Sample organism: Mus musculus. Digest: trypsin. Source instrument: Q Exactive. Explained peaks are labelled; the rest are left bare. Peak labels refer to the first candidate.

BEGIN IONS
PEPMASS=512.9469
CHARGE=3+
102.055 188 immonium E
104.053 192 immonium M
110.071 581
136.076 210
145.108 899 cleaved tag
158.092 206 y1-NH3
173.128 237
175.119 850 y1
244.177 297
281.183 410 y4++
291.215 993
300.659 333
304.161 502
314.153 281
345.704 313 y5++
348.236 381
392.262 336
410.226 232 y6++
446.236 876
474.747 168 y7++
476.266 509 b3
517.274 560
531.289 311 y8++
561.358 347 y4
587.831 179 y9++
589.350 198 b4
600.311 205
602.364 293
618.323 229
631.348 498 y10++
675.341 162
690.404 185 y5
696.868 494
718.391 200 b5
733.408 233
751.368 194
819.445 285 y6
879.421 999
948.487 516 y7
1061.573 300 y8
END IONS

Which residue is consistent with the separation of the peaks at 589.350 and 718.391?
They sit 129.041 apart, and that matches glutamate (E) (residue mass 129.043).

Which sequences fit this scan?
(itraq4)-MSLIEEEGGK(itraq4)R (confidence 0.99)

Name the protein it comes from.
Glycogen phosphorylase, liver form (Pygl, Q9ET01), residues 429 to 439.

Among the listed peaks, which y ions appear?
y1, y4, y5, y6, y7, y8, y9 and y10.

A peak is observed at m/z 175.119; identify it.
m/z 175.119 is labelled y1, which refers to the last residue (R), charge 1+.